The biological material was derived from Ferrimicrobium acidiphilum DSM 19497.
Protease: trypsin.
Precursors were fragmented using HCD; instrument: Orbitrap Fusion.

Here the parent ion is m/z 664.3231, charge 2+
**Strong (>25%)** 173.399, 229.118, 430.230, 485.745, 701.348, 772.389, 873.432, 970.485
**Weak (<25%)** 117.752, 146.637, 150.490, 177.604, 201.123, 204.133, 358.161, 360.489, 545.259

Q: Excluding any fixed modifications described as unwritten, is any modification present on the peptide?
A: No.

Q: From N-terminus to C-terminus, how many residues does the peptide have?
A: Length: 13 residues.

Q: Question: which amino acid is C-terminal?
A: The residue is lysine (K).

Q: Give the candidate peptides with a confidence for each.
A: LDEPTAGVDPEGK, probability 99%

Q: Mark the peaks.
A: 204.133 [y2] | 430.230 [y4] | 545.259 [y5] | 701.348 [y7] | 772.389 [y8] | 873.432 [y9] | 970.485 [y10] | 485.745 [y10^2+] | 229.118 [b2] | 358.161 [b3] | 201.123 [a2]

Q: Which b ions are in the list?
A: b2 and b3.

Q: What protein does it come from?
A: Putative ABC transporter ATP-binding protein YbhF (ybhF1, A0A0D8FQQ9), residues 154 to 166.

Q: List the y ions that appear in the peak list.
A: y2, y4, y5, y7, y8, y9 and y10.